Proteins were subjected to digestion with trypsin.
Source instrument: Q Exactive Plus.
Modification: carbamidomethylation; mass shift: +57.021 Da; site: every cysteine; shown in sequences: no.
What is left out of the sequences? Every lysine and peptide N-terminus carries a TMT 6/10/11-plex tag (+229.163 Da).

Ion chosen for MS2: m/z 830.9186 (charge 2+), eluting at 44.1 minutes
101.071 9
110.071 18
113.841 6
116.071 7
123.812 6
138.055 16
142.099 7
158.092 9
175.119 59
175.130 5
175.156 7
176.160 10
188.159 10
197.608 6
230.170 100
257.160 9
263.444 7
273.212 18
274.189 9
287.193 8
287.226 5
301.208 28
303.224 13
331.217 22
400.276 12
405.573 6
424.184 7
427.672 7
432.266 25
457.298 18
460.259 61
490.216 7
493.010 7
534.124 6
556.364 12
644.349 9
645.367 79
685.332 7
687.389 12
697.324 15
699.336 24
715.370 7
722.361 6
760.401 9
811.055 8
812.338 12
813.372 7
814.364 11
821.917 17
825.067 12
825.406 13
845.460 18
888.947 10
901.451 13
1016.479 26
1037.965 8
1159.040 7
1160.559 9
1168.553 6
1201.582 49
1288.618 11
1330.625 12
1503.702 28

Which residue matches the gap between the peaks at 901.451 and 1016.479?
The spacing of 115.028 matches aspartate (D), whose residue mass is 115.027.

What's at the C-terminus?
Arginine, symbol R.

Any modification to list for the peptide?
No, none.

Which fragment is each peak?
101.071 -> Imm-Q, 158.092 -> y1-NH3, 175.119 -> y1, 230.170 -> whole tag, 257.160 -> y2-NH3, 274.189 -> y2, 303.224 -> a1, 331.217 -> b1, 432.266 -> a2, 460.259 -> b2, 644.349 -> b4, 645.367 -> y6, 687.389 -> a5, 715.370 -> b5, 760.401 -> y7, 821.917 -> precursor-H2O^2, 901.451 -> b7, 1016.479 -> b8, 1201.582 -> y12, 1330.625 -> y13

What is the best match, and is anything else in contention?
TEPSAGEDGSQVVR 99%